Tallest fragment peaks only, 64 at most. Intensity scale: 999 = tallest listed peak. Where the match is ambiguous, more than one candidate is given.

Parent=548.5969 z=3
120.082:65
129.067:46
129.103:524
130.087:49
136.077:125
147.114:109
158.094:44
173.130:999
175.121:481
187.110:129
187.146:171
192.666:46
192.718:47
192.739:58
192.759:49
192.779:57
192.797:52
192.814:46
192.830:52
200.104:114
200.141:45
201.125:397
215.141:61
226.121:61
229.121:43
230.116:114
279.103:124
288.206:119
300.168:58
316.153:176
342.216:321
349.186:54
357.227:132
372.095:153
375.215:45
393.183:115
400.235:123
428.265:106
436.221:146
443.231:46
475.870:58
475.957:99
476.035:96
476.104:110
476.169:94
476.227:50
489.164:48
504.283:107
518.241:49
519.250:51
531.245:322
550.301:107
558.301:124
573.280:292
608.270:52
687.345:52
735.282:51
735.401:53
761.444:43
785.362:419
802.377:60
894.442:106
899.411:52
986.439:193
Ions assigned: 175.12 -> y1; 349.19 -> y3; 436.22 -> y4; 573.28 -> y5; 785.36 -> y7; 393.18 -> y7 2+; 899.41 -> y8; 986.44 -> y9; 201.13 -> b2; 316.15 -> b3; 158.09 -> y1-NH3; 173.13 -> a2; 187.15 -> LT-CO internal; 215.14 -> LT internal; 229.12 -> ID internal; 230.12 -> TQ internal
Ranking:
  SIDLTQSNPDHSSSR, probability 99%
Mass error: +8.6 ppm
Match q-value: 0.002
Observed mass: 1642.769 Da
Cleavage: one end was not made by the enzyme

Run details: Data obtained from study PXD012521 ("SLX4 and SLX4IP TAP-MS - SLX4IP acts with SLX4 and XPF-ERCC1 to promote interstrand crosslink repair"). Species sampled: Homo sapiens. Recorded for this sample: strain: HEK293T; material: cells; treatment: mitomycin C; dose: 100 ng/ml; time: 24 h; extract: tandem affinity purification (streptavidin and S-protein beads). Proteins were subjected to digestion with trypsin. Recorded with HCD fragmentation (instrument: Q Exactive).